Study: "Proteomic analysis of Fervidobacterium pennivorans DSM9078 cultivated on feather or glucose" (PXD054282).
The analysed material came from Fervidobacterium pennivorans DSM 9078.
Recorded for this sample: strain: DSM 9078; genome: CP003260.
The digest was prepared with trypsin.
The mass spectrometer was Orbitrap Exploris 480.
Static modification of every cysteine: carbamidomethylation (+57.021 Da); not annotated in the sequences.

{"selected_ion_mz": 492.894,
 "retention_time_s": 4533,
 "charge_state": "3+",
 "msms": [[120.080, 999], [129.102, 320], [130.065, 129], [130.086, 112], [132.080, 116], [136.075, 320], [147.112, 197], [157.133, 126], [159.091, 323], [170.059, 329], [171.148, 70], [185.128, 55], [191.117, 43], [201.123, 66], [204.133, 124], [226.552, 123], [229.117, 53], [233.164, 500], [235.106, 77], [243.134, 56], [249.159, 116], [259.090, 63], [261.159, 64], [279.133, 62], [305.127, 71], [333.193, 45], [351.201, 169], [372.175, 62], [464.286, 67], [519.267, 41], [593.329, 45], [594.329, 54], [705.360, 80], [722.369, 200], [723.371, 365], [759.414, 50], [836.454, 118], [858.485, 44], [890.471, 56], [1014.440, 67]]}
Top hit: WYLDNEHWWK (prob. 90%)
Mods: none; Molecular formula: C73H89N17O17; Theoretical neutral mass: 1475.6622 Da; Explained intensity: 24%; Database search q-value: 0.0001; Protein: dTDP-glucose 4,6-dehydratase (Ferpe_1106, H9UCG7); Position in protein: 312-321; Protein's organism: Fervidobacterium pennivorans; Order not fixed by the main ion series: W1-L3, D4-H7
Annotated peaks: 129.102: y1-H2O, 130.086: y1-NH3, 136.075: Y immonium, 147.112: y1, 159.091: W immonium, 333.193: y2, 519.267: y3, 1014.440: y7